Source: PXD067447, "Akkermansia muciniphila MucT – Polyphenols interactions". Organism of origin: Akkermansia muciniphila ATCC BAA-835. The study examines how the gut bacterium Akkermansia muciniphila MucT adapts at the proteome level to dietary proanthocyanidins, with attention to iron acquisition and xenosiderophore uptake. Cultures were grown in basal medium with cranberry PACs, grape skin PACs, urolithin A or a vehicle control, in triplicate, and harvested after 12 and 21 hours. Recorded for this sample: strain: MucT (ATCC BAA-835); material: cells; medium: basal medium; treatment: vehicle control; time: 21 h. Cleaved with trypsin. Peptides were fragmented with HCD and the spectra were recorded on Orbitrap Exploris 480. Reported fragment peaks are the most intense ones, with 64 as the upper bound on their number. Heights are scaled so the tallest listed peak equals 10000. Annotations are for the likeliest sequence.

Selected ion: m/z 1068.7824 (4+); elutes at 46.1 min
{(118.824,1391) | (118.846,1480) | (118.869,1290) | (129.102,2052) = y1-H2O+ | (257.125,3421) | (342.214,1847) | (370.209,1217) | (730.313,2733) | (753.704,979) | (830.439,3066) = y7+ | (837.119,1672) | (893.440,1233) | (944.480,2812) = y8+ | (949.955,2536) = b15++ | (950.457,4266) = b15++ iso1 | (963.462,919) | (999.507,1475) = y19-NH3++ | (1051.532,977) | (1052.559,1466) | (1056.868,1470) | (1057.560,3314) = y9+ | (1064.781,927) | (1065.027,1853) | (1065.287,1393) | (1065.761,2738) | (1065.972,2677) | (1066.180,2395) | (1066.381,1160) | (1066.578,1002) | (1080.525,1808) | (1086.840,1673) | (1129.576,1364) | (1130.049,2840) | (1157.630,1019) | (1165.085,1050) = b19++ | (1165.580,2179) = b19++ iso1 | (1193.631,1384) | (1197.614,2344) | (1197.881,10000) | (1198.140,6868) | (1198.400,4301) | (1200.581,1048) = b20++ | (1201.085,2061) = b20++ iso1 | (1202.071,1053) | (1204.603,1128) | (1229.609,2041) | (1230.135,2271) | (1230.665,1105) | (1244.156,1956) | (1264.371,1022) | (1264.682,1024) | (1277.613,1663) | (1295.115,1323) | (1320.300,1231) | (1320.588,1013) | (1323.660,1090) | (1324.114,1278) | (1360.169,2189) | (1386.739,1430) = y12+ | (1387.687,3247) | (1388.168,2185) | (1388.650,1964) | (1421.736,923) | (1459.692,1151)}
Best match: RQGELLEEYREAFYNPYVAAGMGQITEVINPEETRAK [60%]